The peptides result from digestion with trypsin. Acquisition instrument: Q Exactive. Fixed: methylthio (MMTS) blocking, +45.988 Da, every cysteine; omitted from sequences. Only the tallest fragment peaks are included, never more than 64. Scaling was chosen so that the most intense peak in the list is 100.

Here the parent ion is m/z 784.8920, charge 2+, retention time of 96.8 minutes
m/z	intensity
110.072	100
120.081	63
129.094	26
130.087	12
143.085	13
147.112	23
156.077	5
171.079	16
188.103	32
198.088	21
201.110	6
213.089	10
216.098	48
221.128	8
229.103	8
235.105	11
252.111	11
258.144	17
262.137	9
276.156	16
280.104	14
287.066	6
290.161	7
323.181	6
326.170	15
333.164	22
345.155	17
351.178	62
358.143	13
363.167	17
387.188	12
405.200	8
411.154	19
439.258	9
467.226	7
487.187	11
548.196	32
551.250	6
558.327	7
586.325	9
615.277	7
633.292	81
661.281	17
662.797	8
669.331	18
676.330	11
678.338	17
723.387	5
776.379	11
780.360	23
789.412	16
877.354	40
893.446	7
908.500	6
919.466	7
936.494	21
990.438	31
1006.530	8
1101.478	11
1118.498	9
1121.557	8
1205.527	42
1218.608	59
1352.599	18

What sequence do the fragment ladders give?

Neutral precursor mass: 1567.769 Da, from m/z 784.8920 at charge 2+.

y series, read from the C-terminus, beginning at water plus a proton (19.018):
y1 147.112: +128.094 = K
y2 276.156: +129.044 = E
y3 405.200: +129.044 = E
y5 633.292: +228.092 = a gap consistent with D + L/I, or E + V, or M + P, or N + N
y6 780.360: +147.068 = F
y7 893.446: +113.086 = L/I
y8 1006.530: +113.084 = L/I
y9 1121.557: +115.027 = D
y10 1218.608: +97.051 = P
Last y -> MH+ (whole peptide): 350.17 = residues left unassigned

b ladder (N-terminus first), start = proton (1.007):
b? 351.178: +350.171 = residues left unassigned
b? 936.494: +585.316 = residues left unassigned

Together the steps give <350.171>PDLLF<228.092>EEK, with each open stretch written as its mass. L is written for L/I.

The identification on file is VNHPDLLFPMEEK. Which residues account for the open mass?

VNH accounts for the 350.171 gap (calc. 350.170).
PM accounts for the 228.092 gap (calc. 228.093).
Its calculated mass is 1567.770 Da, and the precursor gives 1567.769.

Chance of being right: 0.99
Peak identities: 110.072: immonium H, 120.081: immonium F, 130.087: y1-NH3+, 147.112: y1+, 213.089: PD internal, 229.103: PM internal, 252.111: NH internal, 258.144: y2-H2O+, 276.156: y2+, 323.181: a3+, 326.170: PDL internal, 333.164: b3-H2O+, 351.178: b3+, 358.143: PME internal, 387.188: y3-H2O+, 405.200: y3+, 439.258: PDLL internal, 487.187: PMEE internal, 586.325: PDLLF internal, 615.277: y5-H2O+, 633.292: y5+, 669.331: y11-H2O++, 678.338: y11++, 776.379: prec-NH3++, 780.360: y6+, 893.446: y7+, 908.500: a8+, 919.466: b8-NH3+, 936.494: b8+, 1006.530: y8+, 1121.557: y9+, 1218.608: y10+
Probably co-isolated: NTFSQLSELHCDK, charge 2, m/z 784.35; its peaks: 216.098: b2+, 363.167: b3+, 548.196: y4+, 661.281: y5+, 877.354: y7+, 990.438: y8+, 1118.498: y9+, 1205.527: y10+, 1352.599: y11+